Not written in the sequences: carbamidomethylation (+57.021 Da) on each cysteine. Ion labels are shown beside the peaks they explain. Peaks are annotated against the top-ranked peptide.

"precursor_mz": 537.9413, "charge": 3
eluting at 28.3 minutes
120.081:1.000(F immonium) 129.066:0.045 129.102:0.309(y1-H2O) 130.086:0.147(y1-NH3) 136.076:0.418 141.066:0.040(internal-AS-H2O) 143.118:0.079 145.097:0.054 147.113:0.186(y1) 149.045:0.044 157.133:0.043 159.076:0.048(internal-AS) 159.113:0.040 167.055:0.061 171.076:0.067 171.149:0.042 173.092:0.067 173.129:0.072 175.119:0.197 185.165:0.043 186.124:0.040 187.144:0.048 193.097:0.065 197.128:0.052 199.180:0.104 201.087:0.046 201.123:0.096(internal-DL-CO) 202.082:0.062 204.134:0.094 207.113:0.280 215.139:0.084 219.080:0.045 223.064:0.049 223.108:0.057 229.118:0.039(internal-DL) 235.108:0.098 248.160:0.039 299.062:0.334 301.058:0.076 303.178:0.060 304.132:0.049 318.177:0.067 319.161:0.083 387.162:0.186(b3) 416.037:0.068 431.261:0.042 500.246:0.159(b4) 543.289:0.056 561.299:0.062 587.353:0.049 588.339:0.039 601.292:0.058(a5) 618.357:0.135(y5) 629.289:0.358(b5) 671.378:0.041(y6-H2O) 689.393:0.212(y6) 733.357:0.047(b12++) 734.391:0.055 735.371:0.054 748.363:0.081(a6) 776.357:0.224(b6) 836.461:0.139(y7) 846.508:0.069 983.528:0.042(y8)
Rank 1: RDDLEFFASRIDK
Reliability: 99%
Chemical formula: C71H110N20O23
Theoretical neutral mass: 1610.8053 Da
Intensity explained: 50%
Bond coverage: 7 of 12
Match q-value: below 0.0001
Source protein: Asparagine--tRNA ligase (asnS, B6EKD0)
Precursor neutral mass: 1610.802 Da

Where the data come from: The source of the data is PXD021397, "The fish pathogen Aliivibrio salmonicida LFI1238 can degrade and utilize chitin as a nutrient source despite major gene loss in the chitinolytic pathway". Sample species: Aliivibrio salmonicida LFI1238. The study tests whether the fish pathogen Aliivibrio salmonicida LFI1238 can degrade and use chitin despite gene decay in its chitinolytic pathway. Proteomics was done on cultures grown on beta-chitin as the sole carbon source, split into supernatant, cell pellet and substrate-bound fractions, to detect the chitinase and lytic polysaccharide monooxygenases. Experimental condition: strain: LFI1238; medium: minimal medium with 1% beta-chitin as sole carbon source; time: mid-exponential phase. Enzyme: trypsin. Acquired on Q Exactive with HCD.